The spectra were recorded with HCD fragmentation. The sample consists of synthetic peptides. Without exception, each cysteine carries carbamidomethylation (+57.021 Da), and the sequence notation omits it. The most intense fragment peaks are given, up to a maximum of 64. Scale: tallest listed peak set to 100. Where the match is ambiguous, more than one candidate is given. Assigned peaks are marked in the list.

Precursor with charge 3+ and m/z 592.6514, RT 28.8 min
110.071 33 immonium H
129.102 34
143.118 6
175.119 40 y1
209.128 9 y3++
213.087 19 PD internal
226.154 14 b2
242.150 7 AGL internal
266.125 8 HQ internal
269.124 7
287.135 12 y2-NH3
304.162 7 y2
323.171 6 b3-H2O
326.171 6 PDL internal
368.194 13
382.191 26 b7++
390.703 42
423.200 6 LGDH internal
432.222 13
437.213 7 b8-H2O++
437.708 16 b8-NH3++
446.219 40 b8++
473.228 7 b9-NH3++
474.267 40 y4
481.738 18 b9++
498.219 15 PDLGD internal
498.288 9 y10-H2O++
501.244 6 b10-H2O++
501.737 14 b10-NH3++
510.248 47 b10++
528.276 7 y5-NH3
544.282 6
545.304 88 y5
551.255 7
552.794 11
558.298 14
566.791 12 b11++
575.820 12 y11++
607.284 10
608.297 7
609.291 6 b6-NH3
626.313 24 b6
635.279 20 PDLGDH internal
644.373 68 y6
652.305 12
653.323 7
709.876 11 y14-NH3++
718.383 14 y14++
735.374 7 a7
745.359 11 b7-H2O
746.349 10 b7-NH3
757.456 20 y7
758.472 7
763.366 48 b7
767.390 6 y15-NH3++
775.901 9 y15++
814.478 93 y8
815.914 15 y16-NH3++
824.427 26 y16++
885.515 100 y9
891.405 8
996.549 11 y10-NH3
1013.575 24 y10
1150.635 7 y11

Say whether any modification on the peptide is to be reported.
No, nothing to report.

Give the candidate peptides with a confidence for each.
KPDLGDHQAGLVAGIER
Posterior probability: 99%
Other possibilities: nothing close

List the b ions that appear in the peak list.
b2, b6, b7, b8, b9, b10 and b11.